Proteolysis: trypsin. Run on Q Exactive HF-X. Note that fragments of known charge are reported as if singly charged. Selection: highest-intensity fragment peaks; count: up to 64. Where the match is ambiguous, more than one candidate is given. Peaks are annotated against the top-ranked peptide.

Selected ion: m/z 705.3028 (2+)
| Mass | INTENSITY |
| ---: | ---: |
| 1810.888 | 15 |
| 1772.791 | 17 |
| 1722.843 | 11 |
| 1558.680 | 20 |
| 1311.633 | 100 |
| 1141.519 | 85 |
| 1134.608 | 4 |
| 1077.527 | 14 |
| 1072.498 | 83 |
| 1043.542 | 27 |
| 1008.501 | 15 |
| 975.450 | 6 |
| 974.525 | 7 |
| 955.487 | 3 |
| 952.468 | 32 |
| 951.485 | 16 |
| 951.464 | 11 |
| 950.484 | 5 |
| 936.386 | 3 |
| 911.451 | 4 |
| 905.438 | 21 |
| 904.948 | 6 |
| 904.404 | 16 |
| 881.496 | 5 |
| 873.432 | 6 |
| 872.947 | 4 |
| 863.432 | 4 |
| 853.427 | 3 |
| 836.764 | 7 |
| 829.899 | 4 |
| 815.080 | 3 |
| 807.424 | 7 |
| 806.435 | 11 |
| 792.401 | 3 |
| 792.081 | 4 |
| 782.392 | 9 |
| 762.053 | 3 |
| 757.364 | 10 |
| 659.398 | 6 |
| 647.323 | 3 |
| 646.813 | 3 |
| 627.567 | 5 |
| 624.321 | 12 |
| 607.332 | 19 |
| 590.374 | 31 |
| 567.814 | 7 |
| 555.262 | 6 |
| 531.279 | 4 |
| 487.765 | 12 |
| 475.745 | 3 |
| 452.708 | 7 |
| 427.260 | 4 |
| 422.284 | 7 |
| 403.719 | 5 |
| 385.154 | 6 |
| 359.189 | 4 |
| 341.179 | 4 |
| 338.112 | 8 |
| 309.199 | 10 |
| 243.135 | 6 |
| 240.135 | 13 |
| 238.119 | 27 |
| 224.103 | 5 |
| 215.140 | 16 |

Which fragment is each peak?
309.199 is y2, 422.284 is y3, 590.374 is y5, 904.404 is y7, 452.708 is y7++, 975.450 is y8, 1072.498 is y9, 338.112 is b3, 659.398 is y6-H3PO4, 806.435 is y7-H3PO4, 403.719 is y7-H3PO4++, 911.451 is y8-CH4SO, 974.525 is y9-H3PO4, 1008.501 is y9-CH4SO, 487.765 is y9-H3PO4++, 1141.519 is y10-H3PO4, 240.135 is b3-H3PO4, 555.262 is b6-H3PO4

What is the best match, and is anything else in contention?
- GLS[Phospho]PAM[Oxidation]S[Phospho]PALQR[Label:13C(6)] - high

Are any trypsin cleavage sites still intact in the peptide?
Count: 0.

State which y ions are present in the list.
y2, y3, y5, y7, y8 and y9.

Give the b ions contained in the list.
b3.